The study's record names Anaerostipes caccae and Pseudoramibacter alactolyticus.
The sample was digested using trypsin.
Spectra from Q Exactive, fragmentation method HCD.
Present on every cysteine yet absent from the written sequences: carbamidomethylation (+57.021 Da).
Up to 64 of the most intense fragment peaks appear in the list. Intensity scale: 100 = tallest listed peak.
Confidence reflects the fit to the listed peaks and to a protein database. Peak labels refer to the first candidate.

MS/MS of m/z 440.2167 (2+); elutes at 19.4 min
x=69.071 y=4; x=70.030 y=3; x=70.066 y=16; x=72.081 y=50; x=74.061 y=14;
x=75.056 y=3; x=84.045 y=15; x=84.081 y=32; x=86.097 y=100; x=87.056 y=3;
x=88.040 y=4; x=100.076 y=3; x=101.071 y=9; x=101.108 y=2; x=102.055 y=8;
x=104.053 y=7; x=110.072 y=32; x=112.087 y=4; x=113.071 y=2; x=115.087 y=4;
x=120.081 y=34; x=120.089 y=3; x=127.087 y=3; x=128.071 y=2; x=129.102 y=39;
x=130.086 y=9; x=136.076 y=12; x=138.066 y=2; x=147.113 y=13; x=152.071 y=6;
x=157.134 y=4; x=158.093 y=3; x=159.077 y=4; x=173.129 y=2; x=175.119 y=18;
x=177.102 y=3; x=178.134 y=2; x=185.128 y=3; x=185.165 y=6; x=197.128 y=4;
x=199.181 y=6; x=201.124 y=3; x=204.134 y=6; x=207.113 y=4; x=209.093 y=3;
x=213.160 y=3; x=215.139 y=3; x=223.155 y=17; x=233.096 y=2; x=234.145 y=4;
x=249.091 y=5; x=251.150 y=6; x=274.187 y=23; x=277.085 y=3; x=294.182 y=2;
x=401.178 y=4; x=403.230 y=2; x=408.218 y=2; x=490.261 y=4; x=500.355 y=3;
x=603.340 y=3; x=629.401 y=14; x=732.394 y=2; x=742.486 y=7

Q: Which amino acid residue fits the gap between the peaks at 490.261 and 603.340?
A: A residue mass of 113.084, that of leucine or isoleucine (L/I), matches the observed gap of 113.079.

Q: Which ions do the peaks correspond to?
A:
175.119,y1
274.187,y2
490.261,y4
603.340,y5
732.394,y6
277.085,b2
158.093,y1-NH3
249.091,a2
408.218,p-CH4SO 2+
72.081,imm. V
74.061,imm. T
84.045,imm. E-H2O
86.097,imm. L/I
88.040,imm. D
102.055,imm. E
104.053,imm. M
112.087,imm. R-NH3

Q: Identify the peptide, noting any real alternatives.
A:
* M[Oxidation]EITDVR: 98%

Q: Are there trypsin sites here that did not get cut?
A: Zero missed sites.

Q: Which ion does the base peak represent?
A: The peak at m/z 86.097 is imm. L/I: the immonium ion of leucine or isoleucine.